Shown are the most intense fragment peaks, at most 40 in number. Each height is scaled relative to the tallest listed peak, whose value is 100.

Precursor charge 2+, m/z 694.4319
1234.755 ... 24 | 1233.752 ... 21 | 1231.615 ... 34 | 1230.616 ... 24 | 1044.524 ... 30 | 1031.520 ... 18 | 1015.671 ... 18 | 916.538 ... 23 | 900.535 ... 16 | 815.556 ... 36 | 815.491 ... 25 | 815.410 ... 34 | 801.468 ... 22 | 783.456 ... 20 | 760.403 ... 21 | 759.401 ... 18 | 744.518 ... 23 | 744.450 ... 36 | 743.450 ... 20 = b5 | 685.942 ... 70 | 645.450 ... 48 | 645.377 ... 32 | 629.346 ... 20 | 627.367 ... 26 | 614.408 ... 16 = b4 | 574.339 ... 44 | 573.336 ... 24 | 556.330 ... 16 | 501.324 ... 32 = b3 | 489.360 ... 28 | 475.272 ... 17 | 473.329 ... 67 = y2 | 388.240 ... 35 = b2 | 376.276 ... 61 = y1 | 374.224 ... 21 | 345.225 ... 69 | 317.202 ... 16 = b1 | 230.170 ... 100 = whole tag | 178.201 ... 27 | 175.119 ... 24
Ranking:
* (tmt)-SAILEATPK(tmt) (0.99)
Modified residues: a TMT 6/10/11-plex tag on the N-terminus and a TMT 6/10/11-plex tag on K9 | Chemical formula: C57[13C]8H112N12[15N]2O18 | Error: +0.3 ppm | Matched intensity: 28% | Source protein: Ribosome-binding protein 1 (Rrbp1, Q99PL5) | Neutral mass: 1386.849 Da

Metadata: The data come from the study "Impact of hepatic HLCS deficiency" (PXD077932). Sample organism: Mus musculus. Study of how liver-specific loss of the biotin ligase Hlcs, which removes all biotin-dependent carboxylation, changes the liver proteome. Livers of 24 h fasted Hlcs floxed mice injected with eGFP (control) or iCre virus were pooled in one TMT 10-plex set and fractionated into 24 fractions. The sample: run type: fraction series; material: liver; genotype: Hlcs floxed; time: 24 h fasted; tmt mix: eGFP-injected control and iCre-injected Hlcs liver knockout; fraction: 8. Digestion protease: trypsin. Fragmentation was carried out by HCD, with Orbitrap Fusion Lumos as the instrument.